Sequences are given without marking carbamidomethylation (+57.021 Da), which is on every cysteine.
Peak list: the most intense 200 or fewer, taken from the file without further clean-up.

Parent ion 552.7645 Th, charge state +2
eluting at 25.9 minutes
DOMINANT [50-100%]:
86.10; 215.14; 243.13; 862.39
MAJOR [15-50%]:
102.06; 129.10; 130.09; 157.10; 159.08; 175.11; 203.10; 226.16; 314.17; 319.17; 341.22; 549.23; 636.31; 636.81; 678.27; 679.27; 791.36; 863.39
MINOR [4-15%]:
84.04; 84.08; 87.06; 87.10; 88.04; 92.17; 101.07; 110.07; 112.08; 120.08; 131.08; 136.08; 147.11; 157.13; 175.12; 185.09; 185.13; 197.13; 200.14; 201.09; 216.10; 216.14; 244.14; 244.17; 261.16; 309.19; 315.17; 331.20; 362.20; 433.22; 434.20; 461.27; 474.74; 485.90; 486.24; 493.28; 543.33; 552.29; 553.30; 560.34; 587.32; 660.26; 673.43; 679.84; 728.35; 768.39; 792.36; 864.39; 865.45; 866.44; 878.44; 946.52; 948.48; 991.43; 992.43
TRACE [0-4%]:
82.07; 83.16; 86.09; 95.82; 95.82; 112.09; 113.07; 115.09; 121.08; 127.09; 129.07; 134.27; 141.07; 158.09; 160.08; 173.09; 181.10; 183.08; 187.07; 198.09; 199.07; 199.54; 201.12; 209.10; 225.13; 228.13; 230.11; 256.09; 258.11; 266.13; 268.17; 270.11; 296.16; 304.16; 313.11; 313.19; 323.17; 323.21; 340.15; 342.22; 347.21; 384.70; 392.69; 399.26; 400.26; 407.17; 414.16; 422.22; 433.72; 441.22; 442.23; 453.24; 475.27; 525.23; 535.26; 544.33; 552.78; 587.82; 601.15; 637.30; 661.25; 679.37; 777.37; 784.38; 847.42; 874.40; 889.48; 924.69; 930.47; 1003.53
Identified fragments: 84.04 (Imm-E-H2O), 86.10 (Imm-L/I), 87.10 (Imm-L/I M+1), 88.04 (Imm-D), 102.06 (Imm-E), 112.09 (Imm-R-NH3), 157.13 (int AI-CO), 158.09 (y1-NH3), 173.09 (int EA-CO), 175.12 (y1), 183.08 (int EA-H2O), 185.13 (int AI), 201.09 (int EA), 215.14 (a2), 216.14 (a2 M+1), 225.13 (b2-H2O), 243.13 (b2), 244.14 (b2 M+1), 296.16 (b3-H2O), 314.17 (b3), 315.17 (b3 M+1), 319.17 (y3), 434.20 (y4), 549.23 (y5), 660.26 (y6-H2O), 678.27 (y6), 679.27 (y6 M+1), 791.36 (y7), 792.36 (y7 M+1), 862.39 (y8), 863.39 (y8 M+1), 991.43 (y9), 992.43 (y9 M+1)
Best hit: LEAIEDDSGR
Certainty: 0.99
Other contenders: none close
Explained intensity: 46% | From protein: Ubiquitin carboxyl-terminal hydrolase 14 (Usp14, Q9JMA1) | Protein positions: 215-224 | Organism: Mus musculus | Observed mass: 1103.514 Da

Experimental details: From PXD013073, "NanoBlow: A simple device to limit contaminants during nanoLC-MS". The specimen is from Mus musculus. The sample: material: brain tryptic digest; dose: 100 ng peptide injected. Protein cleavage by trypsin. Peptides were fragmented with HCD and the spectra were recorded on Q Exactive.